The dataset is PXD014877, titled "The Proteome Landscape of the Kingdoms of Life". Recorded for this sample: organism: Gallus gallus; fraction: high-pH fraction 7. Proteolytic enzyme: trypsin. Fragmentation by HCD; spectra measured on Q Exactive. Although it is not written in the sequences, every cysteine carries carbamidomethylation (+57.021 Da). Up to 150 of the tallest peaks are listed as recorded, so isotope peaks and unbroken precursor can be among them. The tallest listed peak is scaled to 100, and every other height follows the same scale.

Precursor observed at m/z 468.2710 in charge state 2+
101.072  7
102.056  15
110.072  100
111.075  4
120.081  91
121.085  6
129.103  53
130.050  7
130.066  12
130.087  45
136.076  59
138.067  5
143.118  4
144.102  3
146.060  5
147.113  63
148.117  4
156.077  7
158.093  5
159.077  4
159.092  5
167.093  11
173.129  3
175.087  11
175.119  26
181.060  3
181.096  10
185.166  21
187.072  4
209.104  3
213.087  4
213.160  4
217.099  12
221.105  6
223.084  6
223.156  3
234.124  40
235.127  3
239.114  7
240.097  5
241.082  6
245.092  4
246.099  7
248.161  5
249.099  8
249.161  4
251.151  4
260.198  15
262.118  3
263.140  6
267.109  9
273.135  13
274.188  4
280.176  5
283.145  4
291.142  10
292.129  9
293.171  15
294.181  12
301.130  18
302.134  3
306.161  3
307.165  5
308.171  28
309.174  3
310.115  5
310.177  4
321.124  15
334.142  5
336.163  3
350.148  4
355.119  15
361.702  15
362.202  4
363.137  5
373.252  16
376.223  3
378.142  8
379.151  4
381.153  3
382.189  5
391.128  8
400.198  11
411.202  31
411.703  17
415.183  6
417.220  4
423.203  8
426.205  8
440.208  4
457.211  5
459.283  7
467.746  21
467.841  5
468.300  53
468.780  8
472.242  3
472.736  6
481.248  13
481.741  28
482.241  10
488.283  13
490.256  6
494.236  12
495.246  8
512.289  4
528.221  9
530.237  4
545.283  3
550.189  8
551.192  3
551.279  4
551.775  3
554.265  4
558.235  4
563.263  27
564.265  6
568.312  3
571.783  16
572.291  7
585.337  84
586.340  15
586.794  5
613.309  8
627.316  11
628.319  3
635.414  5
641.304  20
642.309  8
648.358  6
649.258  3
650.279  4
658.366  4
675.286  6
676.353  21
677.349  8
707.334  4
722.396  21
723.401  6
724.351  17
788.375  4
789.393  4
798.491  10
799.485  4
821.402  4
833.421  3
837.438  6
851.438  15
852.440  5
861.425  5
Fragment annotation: 110.072 [immonium H], 111.075 [immonium H 13C], 129.103 [y1-H2O], 130.087 [y1-NH3], 136.076 [immonium Y], 147.113 [y1], 148.117 [y1 13C], 260.198 [y2], 273.135 [a2], 301.130 [b2], 302.134 [b2 13C], 376.223 [internal VYI], 382.189 [b3-H2O], 400.198 [b3], 426.205 [internal YVY], 563.263 [b4], 564.265 [b4 13C], 635.414 [y5], 676.353 [b5]
Proposed sequence: HYVYIIK (prob. 99%)
PTMs: none
Elemental formula: C47H70N10O10
Matched intensity: 27%
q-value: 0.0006
Order taken from the database: H1-Y2
Looks chimeric with: NFYQEHPDVVR (3+), giving 175.119 [y1], 262.118 [b2], 274.188 [y2], 488.283 [y4], 585.337 [y5], 722.396 [y6], 851.438 [y7]